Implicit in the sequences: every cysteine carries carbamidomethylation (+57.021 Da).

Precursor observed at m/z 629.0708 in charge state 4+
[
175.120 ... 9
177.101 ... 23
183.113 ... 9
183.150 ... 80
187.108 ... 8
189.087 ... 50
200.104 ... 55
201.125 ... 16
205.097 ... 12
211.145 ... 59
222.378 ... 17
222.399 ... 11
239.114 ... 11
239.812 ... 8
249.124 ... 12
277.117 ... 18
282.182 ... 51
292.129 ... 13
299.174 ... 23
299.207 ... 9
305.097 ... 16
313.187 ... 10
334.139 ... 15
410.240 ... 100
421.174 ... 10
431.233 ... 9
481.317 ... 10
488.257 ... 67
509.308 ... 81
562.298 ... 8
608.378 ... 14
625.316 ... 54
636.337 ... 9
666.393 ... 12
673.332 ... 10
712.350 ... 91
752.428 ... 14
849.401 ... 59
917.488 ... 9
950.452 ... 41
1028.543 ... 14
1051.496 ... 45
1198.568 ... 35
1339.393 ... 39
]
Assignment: STPLAQVVSGFEVFTTHSHGAQGR - 90%
Error: +3.3 ppm
Matched intensity: 60%
Residues whose order the peaks leave open: S1-T2, P3-V13, A21-G23
Annotation: 175.120 (y1 +R) | 431.233 (y4 +AQG) | 488.257 (y5 +G) | 625.316 (y6 +H) | 712.350 (y7 +S) | 849.401 (y8 +H) | 950.452 (y9 +T) | 1051.496 (y10 +T) | 1198.568 (y11 +F) | 189.087 (b2 +ST) | 282.182 (internal PLA) | 292.129 (internal SGF) | 313.187 (internal LAQ) | 334.139 (internal GFE) | 410.240 (internal PLAQ) | 421.174 (internal SGFE) | 509.308 (internal PLAQV) | 608.378 (internal PLAQVV)

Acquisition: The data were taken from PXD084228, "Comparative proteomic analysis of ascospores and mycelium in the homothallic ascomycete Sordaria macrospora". Species of origin: Sordaria macrospora. Cleavage enzyme: trypsin. Peptides were fragmented with HCD and the spectra were recorded on Q Exactive HF.